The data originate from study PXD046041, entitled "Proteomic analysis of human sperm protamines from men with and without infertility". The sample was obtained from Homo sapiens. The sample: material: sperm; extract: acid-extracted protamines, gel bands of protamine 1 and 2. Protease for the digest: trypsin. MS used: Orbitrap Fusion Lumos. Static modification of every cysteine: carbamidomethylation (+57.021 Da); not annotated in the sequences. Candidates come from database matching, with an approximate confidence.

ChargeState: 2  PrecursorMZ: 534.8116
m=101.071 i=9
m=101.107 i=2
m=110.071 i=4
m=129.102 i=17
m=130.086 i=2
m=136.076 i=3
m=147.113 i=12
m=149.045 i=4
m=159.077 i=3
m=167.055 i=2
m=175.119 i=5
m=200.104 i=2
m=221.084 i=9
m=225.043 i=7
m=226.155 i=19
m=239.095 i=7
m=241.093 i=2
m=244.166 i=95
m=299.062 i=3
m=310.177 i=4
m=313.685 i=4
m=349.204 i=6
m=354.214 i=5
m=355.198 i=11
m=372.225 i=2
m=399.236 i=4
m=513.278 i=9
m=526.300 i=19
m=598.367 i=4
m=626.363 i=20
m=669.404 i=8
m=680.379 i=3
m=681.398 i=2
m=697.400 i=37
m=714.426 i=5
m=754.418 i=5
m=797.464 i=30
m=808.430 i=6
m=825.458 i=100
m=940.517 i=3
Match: RLENLAQPK, probability 99%
Mods: none; Theoretical neutral mass: 1067.6087 Da; Backbone bonds with an ion: 6 of 8
Labelled peaks: 147.113 y1 | 244.166 y2 | 372.225 y3 | 399.236 b3 | 513.278 b4 | 626.363 b5 | 313.685 b5++ | 697.400 b6 | 349.204 b6++ | 825.458 b7 | 129.102 y1-H2O | 130.086 y1-NH3 | 226.155 y2-H2O | 354.214 y3-H2O | 355.198 y3-NH3 | 680.379 b6-NH3 | 808.430 b7-NH3 | 598.367 a5 | 669.404 a6 | 797.464 a7 | 526.300 precursor-NH3++ | 200.104 internal AQ | 101.071 Imm-Q | 101.107 Imm-K